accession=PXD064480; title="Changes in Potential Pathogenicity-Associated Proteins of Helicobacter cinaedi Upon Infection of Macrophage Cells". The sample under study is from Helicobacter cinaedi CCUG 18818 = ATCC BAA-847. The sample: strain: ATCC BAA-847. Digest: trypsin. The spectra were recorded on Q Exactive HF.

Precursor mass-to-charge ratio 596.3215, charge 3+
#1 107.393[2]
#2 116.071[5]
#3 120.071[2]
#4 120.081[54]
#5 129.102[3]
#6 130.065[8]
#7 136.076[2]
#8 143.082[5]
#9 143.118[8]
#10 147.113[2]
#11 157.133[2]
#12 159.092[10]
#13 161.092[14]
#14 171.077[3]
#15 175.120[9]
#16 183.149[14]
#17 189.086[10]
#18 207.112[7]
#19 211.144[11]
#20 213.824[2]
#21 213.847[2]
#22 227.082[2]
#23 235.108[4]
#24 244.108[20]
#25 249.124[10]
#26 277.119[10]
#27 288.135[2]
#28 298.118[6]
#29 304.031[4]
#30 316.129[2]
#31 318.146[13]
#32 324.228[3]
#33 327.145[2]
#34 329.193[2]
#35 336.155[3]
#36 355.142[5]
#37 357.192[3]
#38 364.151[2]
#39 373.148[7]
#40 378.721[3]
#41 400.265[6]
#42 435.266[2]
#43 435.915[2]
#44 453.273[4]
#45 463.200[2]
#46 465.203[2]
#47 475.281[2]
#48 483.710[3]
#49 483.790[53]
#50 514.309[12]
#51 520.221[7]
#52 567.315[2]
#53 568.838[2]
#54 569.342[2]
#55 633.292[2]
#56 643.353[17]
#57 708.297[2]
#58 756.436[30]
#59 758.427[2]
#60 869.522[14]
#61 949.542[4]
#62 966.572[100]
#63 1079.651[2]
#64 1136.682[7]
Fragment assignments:
  175.120 y1
  400.265 y3
  514.309 y4
  643.353 y5
  756.436 y6
  378.721 y6²⁺
  869.522 y7
  435.266 y7²⁺
  966.572 y8
  483.790 y8²⁺
  1079.651 y9
  1136.682 y10
  568.838 y10²⁺
  189.086 b2
  336.155 b3
  465.203 b4
  708.297 b6
  949.542 y8-NH3
  475.281 y8-NH3²⁺
  171.077 b2-H2O
  318.146 b3-H2O
  161.092 a2
  183.149 internal-IP-CO
  207.112 internal-SF-CO
  211.144 internal-IP
  235.108 internal-SF
  244.108 internal-WG
  249.124 internal-FE-CO
  277.119 internal-FE
  288.135 internal-EW-CO
  298.118 internal-EW-H2O
  316.129 internal-EW
  324.228 internal-IPL
  355.142 internal-EWG-H2O
  357.192 internal-WGI
  364.151 internal-SFE
  373.148 internal-EWG
  453.273 internal-PLLE
  463.200 internal-FEW
  520.221 internal-FEWG
  567.315 internal-PLLEN
  120.081 Imm-F
  159.092 Imm-W
  569.342 y10²⁺ isotope
Possible peptides:
1) TSFEWGIPLLENPKR 0.99
PTMs: none | Precursor error: +0.7 ppm | Backbone bonds with an ion: 12 of 14 | Protein's organism: Helicobacter cinaedi | Precursor neutral mass: 1785.943 Da